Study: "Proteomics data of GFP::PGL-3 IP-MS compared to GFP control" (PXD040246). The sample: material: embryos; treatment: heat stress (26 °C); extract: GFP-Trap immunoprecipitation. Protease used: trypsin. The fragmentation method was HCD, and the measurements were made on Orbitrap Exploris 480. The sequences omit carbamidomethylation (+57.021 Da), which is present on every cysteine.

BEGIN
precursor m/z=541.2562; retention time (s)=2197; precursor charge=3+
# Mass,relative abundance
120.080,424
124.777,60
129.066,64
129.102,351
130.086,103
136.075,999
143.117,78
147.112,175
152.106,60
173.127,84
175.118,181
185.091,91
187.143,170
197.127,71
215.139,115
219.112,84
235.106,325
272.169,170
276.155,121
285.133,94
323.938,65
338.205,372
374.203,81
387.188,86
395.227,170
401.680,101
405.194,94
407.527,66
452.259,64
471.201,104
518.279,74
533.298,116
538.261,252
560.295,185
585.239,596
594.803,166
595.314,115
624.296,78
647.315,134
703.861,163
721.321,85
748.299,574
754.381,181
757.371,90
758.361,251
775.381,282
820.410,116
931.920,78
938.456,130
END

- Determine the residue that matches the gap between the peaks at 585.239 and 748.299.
  The residue matching the gap of 163.060 is tyrosine (Y), residue mass 163.063.

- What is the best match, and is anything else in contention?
  HFGENYVQELEEK
Probability: 0.99

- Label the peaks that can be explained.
  147.112 (y_1); 276.155 (y_2); 405.194 (y_3); 518.279 (y_4); 647.315 (y_5); 775.381 (y_6); 285.133 (b_2); 471.201 (b_4); 585.239 (b_5); 748.299 (b_6); 129.102 (y_1-H2O); 130.086 (y_1-NH3); 387.188 (y_3-H2O); 757.371 (y_6-H2O); 758.361 (y_6-NH3); 120.080 (Imm-F); 136.075 (Imm-Y)

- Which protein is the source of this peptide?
  Pyridoxal phosphate homeostasis protein (F09E5.8, P52057), residues 54 to 66.